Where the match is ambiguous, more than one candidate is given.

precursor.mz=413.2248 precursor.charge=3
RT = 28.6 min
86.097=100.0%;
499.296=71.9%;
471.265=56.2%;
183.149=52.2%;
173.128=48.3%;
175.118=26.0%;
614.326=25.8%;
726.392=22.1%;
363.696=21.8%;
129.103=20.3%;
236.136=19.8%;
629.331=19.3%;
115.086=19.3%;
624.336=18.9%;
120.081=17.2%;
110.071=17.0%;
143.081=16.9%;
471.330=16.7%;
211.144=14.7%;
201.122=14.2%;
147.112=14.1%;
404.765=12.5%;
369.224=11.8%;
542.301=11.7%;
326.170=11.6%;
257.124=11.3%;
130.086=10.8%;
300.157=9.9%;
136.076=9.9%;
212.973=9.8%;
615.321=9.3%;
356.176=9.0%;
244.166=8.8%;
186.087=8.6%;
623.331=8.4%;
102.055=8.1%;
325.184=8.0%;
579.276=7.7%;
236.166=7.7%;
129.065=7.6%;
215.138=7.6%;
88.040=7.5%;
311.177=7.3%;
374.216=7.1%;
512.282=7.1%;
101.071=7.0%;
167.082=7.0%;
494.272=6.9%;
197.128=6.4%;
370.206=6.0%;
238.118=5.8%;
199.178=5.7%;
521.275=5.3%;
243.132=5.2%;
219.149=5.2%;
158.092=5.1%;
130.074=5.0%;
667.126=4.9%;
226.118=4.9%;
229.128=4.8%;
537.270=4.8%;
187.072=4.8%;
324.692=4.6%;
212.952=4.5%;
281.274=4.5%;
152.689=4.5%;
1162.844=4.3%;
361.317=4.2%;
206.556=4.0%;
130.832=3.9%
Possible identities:
1. AALGAGAPSAPQAR (99%)
PTMs: none | Elemental formula: C52H88N18O17 | Monoisotopic mass: 1236.6575 Da | Matched intensity: 38% | Bond coverage: 7 of 13 | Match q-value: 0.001 | Protein match: Epiplakin 1 (EPPK1, A0A3Q1LMV9) | Location: 27-40 | Taxon: Bos taurus | Measured neutral mass: 1236.653 Da | Order not shown by the fragments: L3-A7, Q12-A13
Matched peaks:
m/z 86.10: imm. L/I
m/z 471.27: y4
m/z 175.12: y1
m/z 726.39: y7
m/z 363.70: y7^2+
m/z 236.14: y4^2+
m/z 629.33: y6
m/z 115.09: a2
m/z 143.08: b2
m/z 542.30: y5
m/z 257.12: internal GAGA
m/z 186.09: internal GAG
m/z 374.22: y3
m/z 512.28: b7
m/z 101.07: imm. Q
m/z 494.27: b7-H2O
m/z 158.09: y1-NH3
m/z 226.12: internal GAP
m/z 229.13: y2-NH3

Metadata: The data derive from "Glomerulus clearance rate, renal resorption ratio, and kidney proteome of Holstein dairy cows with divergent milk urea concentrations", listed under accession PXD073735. The biological material was derived from Bos taurus. The sample: strain: German Holstein; material: kidney cortex and medulla; medium: total mixed ration, 15% crude protein. Cleaved with trypsin. Instrument | Q Exactive HF.